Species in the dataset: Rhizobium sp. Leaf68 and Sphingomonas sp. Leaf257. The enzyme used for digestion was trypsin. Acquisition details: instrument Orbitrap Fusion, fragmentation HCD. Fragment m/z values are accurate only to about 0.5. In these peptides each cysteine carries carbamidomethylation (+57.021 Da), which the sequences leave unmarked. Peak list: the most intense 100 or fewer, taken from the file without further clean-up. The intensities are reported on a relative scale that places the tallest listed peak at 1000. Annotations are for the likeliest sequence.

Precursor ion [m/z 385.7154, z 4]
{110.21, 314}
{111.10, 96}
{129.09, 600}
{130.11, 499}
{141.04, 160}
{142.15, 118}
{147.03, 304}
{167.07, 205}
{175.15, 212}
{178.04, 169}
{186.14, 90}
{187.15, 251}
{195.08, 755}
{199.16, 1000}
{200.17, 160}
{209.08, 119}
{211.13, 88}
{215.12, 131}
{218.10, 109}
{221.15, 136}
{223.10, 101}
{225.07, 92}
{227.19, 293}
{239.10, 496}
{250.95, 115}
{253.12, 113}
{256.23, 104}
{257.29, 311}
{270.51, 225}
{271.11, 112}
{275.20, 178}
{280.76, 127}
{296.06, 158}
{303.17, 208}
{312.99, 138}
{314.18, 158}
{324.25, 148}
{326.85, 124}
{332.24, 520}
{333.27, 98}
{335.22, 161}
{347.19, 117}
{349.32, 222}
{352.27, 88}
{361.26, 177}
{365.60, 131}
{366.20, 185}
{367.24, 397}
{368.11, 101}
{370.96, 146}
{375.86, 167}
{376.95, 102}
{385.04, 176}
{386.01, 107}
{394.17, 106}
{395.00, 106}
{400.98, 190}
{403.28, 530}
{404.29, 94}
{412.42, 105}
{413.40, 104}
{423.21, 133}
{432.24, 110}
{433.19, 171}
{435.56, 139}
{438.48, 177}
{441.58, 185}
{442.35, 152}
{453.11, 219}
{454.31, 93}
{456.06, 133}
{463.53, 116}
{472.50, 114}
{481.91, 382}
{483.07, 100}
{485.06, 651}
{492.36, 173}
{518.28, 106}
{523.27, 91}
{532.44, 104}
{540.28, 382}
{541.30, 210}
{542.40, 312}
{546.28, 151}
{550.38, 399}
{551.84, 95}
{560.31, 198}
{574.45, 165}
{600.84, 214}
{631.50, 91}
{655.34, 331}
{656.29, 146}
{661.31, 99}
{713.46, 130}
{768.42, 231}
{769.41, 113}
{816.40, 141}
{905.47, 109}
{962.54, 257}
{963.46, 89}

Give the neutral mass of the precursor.
Applying (m/z − 1.00728) × 4 yields 1538.832 Da.

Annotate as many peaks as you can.
y1 (147.03) | y2 (218.10) | y3 (275.20) | y4 (332.24) | y5 (403.28) | y6 (540.28) | y7 (655.34) | y8 (768.42) | y9 (905.47) | y10 (962.54) | y10++ (481.91) | y11++ (550.38) | y11+++ (367.24) | y12++ (600.84) | b2 (227.19) | y1-H2O (129.09) | y4-H2O (314.18) | y6-NH3 (523.27) | a2 (199.16) | H immonium (110.21) | y5 isotope (404.29) | y7 isotope (656.29) | y8 isotope (769.41) | y10 isotope (963.46)

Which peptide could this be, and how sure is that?
ILLTHGHIDHAGGAK [0.99]